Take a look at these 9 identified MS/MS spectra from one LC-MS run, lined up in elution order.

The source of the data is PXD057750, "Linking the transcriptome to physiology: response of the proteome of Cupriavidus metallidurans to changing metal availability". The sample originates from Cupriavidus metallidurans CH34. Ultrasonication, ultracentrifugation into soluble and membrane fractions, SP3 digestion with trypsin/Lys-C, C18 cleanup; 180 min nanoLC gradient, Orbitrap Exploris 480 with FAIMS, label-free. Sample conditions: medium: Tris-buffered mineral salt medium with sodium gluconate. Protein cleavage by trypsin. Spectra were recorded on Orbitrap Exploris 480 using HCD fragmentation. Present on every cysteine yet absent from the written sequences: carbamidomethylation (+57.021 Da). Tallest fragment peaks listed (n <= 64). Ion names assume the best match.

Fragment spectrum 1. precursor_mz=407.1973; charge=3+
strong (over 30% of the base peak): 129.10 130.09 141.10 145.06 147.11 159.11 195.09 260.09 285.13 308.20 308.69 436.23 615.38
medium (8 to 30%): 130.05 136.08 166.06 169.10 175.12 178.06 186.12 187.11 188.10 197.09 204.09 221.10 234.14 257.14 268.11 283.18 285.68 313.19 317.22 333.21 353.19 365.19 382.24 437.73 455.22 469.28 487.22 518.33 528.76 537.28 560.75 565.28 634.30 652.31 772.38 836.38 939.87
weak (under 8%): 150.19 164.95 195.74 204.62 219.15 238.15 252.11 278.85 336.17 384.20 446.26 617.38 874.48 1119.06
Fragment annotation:
mz,ion
129.10,y1-H2O
130.09,y1-NH3
147.11,y1
159.11,y3^2+
219.15,a2
317.22,y3
384.20,b3
446.26,y4
455.22,y8-CH4SO^2+
487.22,y8^2+
528.76,y9-CH4SO^2+
560.75,y9^2+
772.38,y7-CH4SO
836.38,y7
Potential peptides:
* VFHNM(ox)EEGLK (99%)
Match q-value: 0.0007; Order taken from the database: N4-E6, G8-L9

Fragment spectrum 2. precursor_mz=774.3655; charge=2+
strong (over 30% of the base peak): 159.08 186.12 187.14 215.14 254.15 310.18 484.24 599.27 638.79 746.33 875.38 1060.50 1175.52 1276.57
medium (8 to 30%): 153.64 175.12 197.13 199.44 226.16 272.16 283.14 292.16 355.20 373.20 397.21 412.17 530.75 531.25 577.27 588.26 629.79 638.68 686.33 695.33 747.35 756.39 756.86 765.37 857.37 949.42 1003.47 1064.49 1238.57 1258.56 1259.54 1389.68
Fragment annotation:
mz,ion
159.08,b2
186.12,internal GK
187.14,internal TL-CO
197.13,internal TL-H2O
215.14,internal TL
254.15,b3-H2O
272.16,b3
292.16,y2-H2O
310.18,y2
355.20,b4-H2O
373.20,b4
397.21,y3
484.24,y4
530.75,y9^2+
531.25,y9^2+ isotope
588.26,y10^2+
599.27,y5
629.79,y11-H2O^2+
638.79,y11^2+
686.33,y12-H2O^2+
695.33,y12^2+
746.33,y6
765.37,parent-H2O^2+
857.37,y7-H2O
875.38,y7
1003.47,y8
1060.50,y9
1064.49,b10
1175.52,y10
1238.57,b12
1258.56,y11-H2O
1259.54,y11-NH3
1276.57,y11
Potential peptides:
* GTLTDGKEFDSSYK (99%)
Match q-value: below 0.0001; Order taken from the database: G1-T2, Y13-K14

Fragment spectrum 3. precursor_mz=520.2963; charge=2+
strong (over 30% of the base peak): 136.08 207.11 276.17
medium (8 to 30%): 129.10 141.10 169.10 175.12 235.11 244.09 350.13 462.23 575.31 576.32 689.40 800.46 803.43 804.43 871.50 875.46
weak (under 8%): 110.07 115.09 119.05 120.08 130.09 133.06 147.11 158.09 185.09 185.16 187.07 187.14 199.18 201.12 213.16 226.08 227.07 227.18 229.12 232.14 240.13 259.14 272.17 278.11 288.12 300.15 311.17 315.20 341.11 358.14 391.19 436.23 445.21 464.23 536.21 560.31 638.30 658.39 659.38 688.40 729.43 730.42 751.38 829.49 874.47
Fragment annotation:
mz,ion
141.10,a2
158.09,y1-NH3
169.10,b2
175.12,y1
240.13,b3
311.17,b4
658.39,y6
729.43,y7
800.46,y8
871.50,y9
Potential peptides:
* APAAAGALLER (90%)
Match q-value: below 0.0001; Order taken from the database: A1-P2, G6-E10
Probable second peptide in the scan: YADLIADTR (2+, m/z 519.27): b2 235.11, y2 276.17, b3 350.13, y3 391.19, y4 462.23, y5 575.31, y6 688.40, y7 803.43, y8 874.47

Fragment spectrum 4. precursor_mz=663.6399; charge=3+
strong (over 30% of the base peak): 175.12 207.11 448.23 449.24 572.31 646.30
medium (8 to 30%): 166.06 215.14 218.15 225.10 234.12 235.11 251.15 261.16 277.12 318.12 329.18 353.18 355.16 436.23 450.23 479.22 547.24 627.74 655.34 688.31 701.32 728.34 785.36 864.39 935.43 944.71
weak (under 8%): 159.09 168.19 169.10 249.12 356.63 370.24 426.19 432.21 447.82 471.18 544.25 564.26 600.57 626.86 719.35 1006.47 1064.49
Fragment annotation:
mz,ion
207.11,a2
218.15,y2
235.11,b2
329.18,y3-NH3
572.31,y5
701.32,y6-H2O
719.35,y6
864.39,b7
935.43,b8
1006.47,b9
Potential peptides:
* AYYESHLAAYTM(ox)PEQAK (90%)
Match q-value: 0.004; Order taken from the database: A1-Y2, Y3-L7, Y10-T11, P13-Q15, A16-K17

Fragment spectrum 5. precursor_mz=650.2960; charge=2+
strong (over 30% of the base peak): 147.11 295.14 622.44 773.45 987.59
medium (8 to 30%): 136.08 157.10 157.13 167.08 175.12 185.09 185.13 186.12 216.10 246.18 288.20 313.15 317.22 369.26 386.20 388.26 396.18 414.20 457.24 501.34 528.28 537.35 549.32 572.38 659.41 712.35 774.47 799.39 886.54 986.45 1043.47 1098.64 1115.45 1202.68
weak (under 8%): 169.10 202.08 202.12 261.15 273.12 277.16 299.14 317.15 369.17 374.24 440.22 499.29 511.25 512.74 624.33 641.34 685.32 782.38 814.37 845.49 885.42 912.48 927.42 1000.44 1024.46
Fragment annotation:
mz,ion
136.08,imm(Y)
157.13,a2
175.12,y1
185.13,b2
685.32,y5
814.37,y6
885.42,y7
1000.44,y8
1115.45,y9
Potential peptides:
* ALDDAEEAFYR (90%)
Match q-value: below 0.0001; Order taken from the database: A1-L2, E7-Y10

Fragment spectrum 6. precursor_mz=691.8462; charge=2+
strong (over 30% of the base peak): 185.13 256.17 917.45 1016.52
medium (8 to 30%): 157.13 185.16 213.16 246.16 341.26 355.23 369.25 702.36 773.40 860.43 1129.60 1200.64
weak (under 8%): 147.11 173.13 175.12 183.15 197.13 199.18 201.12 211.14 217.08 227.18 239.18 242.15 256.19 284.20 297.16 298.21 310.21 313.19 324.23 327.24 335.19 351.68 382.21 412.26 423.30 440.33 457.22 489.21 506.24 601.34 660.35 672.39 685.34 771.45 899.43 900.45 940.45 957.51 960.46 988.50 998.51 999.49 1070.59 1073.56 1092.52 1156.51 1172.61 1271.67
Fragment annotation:
mz,ion
147.11,y1
199.18,a2
227.18,b2
940.45,y8
1092.52,y10-CH4SO
1156.51,y10
Potential peptides:
* LLSEAEM(ox)GELFK (85%)
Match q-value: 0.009; Order taken from the database: S3-E4, A5-F11

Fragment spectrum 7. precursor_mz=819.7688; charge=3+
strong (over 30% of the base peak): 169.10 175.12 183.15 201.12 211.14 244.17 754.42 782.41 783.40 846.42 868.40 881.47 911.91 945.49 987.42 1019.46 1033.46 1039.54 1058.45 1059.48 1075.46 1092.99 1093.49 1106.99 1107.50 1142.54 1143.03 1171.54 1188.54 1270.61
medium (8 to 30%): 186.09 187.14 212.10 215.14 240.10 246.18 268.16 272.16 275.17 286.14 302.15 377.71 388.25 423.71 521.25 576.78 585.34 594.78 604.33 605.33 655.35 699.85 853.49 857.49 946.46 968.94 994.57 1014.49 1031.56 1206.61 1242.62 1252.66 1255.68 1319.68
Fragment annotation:
mz,ion
175.12,y1
377.71,b7^2+
423.71,y8^2+
521.25,y5
655.35,b6
754.42,b7
782.41,y8-CH4SO
846.42,y8
853.49,b8
945.49,y9
994.57,y10-CH4SO
1039.54,b10
1252.66,b13
1255.68,y13-CH4SO
1319.68,y13
Potential peptides:
* QRAEAVVVEGVGGFIVPLDM(ox)GAAR (90%)
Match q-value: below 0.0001; Order taken from the database: Q1-V6, E9-G10, F14-I15, P17-D19, M20-A23

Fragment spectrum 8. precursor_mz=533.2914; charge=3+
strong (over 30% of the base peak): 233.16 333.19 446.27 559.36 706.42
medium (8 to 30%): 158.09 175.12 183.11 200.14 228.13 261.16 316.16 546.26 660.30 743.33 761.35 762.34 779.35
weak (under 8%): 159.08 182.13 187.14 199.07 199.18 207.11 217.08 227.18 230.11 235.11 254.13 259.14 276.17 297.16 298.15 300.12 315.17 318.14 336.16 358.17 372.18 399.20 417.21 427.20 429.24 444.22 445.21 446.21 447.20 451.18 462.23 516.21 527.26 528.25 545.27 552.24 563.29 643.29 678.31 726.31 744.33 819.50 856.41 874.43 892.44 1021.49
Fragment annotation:
mz,ion
158.09,y1-NH3
159.08,internal GT
175.12,y1
199.07,internal TD-H2O
199.18,internal II-CO
200.14,a2
207.11,internal SF-CO
217.08,internal TD
227.18,internal II
228.13,b2
233.16,internal IF-CO
235.11,internal SF
259.14,y2-NH3
261.16,internal IF
276.17,y2
297.16,b3-H2O
315.17,b3
316.16,y3-NH3
333.19,y3
336.16,internal SFT
429.24,y4-NH3
444.22,b4-H2O
445.21,b4-NH3
446.27,y4
451.18,internal SFTD
462.23,b4
545.27,b5-H2O
546.26,b5-NH3
559.36,y5
563.29,b5
660.30,b6-H2O
678.31,b6
706.42,y6
761.35,b7-H2O
762.34,b7-NH3
779.35,b7
819.50,y7
874.43,b8-H2O
892.44,b8
1021.49,b9-H2O
Potential peptides:
* QVSFTDTIFIIGTR (99%)
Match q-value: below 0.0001; Order taken from the database: Q1-V2

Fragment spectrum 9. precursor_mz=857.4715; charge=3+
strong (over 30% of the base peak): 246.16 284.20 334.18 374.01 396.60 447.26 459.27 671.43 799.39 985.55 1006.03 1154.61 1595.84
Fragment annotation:
mz,ion
246.16,y2
284.20,b3
447.26,internal GLLY
459.27,y4
671.43,y6
985.55,y9
1006.03,y19^2+
Potential peptides:
* LGLLYPPGALTFDQVQDAVLNVAR (90%)
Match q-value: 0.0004; Order taken from the database: L1-L3, L4-Y5, P6-V15, Q16-A18, V19-L20, N21-V22, A23-R24